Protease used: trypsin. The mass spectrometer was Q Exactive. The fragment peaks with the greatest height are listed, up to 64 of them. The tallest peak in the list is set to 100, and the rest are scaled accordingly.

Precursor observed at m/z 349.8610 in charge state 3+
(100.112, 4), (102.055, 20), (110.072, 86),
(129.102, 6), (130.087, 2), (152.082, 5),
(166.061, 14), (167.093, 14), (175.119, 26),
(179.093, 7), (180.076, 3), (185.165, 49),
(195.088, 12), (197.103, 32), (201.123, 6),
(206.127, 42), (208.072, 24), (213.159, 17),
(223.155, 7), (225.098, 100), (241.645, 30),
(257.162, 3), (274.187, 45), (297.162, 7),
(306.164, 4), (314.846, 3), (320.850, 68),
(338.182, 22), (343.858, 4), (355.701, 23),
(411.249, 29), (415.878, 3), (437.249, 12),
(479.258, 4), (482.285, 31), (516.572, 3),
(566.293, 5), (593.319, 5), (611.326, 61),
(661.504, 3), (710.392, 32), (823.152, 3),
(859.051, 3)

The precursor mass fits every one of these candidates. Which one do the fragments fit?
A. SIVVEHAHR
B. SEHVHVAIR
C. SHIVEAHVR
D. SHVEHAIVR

C. How many b and y ions match? 2 for A, 1 for B, 14 for C and 3 for D.

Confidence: confident
Ion assignments: 102.055 imm(E); 110.072 imm(H); 175.119 y1; 185.165 internal IV-CO; 197.103 a2; 206.127 y3++; 213.159 internal IV; 225.098 b2; 241.645 y4++; 257.162 y2-NH3; 274.187 y2; 297.162 y5-H2O++; 306.164 y5++; 320.850 y8+++; 338.182 b3; 343.858 prec-H2O+++; 355.701 y6++; 411.249 y3; 437.249 b4; 479.258 internal HIVE; 482.285 y4; 566.293 b5; 593.319 y5-H2O; 611.326 y5; 710.392 y6